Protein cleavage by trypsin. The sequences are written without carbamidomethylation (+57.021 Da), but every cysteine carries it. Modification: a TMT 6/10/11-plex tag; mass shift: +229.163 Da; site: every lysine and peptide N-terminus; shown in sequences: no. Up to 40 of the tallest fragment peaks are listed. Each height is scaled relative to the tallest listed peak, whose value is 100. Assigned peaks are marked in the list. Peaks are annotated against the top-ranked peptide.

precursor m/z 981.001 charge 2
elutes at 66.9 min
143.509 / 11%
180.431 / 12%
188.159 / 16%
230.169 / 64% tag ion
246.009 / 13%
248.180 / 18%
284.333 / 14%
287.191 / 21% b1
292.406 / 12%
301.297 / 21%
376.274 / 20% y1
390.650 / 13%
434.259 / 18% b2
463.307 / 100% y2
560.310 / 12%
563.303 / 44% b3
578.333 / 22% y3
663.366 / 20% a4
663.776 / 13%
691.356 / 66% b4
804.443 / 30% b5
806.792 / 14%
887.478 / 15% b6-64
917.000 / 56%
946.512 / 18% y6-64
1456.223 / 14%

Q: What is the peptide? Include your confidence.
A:
1. GFEQLM[+15.9949]M[+15.9949]WVDSK [firm]